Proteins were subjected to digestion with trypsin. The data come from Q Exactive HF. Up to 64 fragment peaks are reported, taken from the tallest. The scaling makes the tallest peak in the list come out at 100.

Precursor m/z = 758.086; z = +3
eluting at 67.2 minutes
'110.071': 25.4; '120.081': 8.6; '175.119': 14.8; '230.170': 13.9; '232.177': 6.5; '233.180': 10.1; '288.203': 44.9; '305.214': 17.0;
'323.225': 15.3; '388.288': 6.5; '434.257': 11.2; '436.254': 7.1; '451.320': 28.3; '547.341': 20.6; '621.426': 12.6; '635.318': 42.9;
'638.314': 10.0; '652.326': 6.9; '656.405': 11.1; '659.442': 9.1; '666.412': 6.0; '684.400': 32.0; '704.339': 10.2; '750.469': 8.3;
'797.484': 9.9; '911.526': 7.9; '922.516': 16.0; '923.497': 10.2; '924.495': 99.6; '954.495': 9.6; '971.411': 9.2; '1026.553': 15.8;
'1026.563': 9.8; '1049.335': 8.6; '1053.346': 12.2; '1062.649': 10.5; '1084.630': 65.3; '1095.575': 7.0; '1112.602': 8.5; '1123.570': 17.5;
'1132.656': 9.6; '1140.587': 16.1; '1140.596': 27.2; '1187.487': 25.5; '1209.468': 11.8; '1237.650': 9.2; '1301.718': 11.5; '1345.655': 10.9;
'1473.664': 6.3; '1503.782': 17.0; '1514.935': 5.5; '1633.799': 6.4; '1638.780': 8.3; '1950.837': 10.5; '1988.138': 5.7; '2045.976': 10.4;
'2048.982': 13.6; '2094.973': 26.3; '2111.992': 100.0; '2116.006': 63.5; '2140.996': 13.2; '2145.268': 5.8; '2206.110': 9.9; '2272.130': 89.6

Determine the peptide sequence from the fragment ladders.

The neutral mass of the precursor (m/z 758.086, 3+) is 2271.236 Da.

The y ions, taken from the C-terminus, build up from water plus a proton (19.018):
y1 451.320: +432.302 = K(+304.21)
y3 621.426: +170.106 = a gap consistent with A + V, or G + L/I
y4 750.469: +129.043 = E
y6 922.516: +172.047 = a gap consistent with D + G
y8 1132.656: +210.140 = a gap consistent with L/I + P
Gap between the last y ion and the whole peptide (MH+): 1139.59 = a gap (residues unknown)

b series, read from the N-terminus, starting from a proton (1.007):
b1 434.257: +433.250 = E with the terminal +304.21
b2 547.341: +113.084 = L/I
b3 684.400: +137.059 = H
b4 797.484: +113.084 = L/I
b5 911.526: +114.042 = N
b6 1026.553: +115.027 = D
b7 1140.596: +114.043 = N
b8 1237.650: +97.054 = P

Given the precursor mass, the b ion at 1237.650 and the y ion at 922.516 break bonds that are 113.08 apart: L/I

That gives (+304.21)-ELHLNDNPL{172.047}E{170.106}K(+304.21); these steps do not settle the rest. Read L as L or I.

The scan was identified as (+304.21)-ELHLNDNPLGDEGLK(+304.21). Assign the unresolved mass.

172.047 Da is GD, whose residues add up to 172.048.
170.106 Da is GL, whose residues add up to 170.106.
Its calculated mass is 2271.236 Da, and the precursor gives 2271.236.

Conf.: secure
Explained peaks:
m/z 110.07: immonium H
m/z 305.21: whole tag
m/z 434.26: b1
m/z 451.32: y1
m/z 547.34: b2
m/z 621.43: y3
m/z 656.41: a3
m/z 684.40: b3
m/z 750.47: y4
m/z 797.48: b4
m/z 911.53: b5
m/z 922.52: y6
m/z 1026.55: b6
m/z 1112.60: a7
m/z 1123.57: b7-NH3
m/z 1132.66: y8
m/z 1140.60: b7
m/z 1237.65: b8